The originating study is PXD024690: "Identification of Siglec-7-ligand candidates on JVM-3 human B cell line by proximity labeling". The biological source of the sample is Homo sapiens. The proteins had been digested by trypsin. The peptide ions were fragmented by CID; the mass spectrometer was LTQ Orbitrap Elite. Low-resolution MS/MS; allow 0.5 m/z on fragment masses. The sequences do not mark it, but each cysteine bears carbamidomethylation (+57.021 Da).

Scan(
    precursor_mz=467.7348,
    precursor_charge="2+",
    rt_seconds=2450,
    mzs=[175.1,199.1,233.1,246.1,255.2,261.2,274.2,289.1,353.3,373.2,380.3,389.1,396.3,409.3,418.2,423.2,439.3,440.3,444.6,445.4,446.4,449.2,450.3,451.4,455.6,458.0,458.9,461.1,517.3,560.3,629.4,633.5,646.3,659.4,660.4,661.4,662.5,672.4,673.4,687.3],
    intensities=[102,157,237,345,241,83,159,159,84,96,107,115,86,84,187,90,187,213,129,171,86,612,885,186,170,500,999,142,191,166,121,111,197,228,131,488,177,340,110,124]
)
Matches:
1. GESS(+27.99)KRDK | 0.45
2. (+27.99)-GESSKRDK | 0.25
3. GES(+27.99)SKRDK | 0.15
Positional isomers that this scan does not fully resolve.
Protein match: FACT complex subunit SSRP1 (SSRP1, Q08945) | Taxon: Homo sapiens
Ions assigned (best match):
ion	m/z
a3	246.1
b3	274.2
b4	389.1
y3	418.2
y7++	439.3
parent-H2O++	458.9
b5	517.3
y5	661.4
y5 M+1	662.5